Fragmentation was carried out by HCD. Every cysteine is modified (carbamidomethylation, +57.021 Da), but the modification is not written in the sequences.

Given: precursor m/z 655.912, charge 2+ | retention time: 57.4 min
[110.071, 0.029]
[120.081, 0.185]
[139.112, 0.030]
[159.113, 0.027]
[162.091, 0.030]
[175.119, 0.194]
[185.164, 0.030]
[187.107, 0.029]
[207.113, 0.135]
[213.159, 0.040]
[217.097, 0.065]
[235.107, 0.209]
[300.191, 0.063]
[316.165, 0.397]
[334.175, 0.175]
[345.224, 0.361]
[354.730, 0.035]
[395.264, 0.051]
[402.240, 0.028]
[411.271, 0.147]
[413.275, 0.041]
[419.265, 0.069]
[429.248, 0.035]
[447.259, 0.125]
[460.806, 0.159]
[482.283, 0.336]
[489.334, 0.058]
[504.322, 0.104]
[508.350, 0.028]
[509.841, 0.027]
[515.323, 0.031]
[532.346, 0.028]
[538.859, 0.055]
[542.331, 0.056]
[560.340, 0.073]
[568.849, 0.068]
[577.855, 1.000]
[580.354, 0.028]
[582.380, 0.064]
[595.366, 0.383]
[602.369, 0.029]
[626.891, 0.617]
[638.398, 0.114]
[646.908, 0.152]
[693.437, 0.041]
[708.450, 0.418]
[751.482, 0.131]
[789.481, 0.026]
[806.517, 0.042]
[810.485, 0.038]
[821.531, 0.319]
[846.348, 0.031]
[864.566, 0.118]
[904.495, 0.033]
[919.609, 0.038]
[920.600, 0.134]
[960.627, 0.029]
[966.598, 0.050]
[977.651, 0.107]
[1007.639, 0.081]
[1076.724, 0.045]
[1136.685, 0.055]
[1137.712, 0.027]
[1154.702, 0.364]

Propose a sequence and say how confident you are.
RFSVLLLHGIR
Assignment confidence: probable

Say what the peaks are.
[(175.119, "y1 +R"), (345.224, "y3 +GI"), (482.283, "y4 +H"), (595.366, "y5 +L"), (708.450, "y6 +L"), (354.730, "y6²⁺"), (821.531, "y7 +L"), (411.271, "y7²⁺"), (920.600, "y8 +V"), (460.806, "y8²⁺"), (1007.639, "y9 +S"), (504.322, "y9²⁺"), (1154.702, "y10 +F"), (577.855, "y10²⁺"), (1136.685, "b10"), (568.849, "b10²⁺"), (560.340, "b10-NH3²⁺"), (159.113, "SV-CO internal"), (185.164, "VL-CO internal"), (187.107, "SV internal"), (207.113, "FS-CO internal"), (213.159, "VL internal"), (217.097, "FS-H2O internal"), (235.107, "FS internal"), (300.191, "SVL internal"), (316.165, "FSV-H2O internal"), (334.175, "FSV internal"), (413.275, "SVLL internal"), (447.259, "FSVL internal"), (110.071, "H immonium"), (120.081, "F immonium")]

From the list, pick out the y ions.
y1, y3, y4, y5, y6, y7, y8, y9 and y10.

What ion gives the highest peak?
The peak at m/z 577.855 is assigned to y10²⁺, which represents the last 10 residues (FSVLLLHGIR), charge 2+.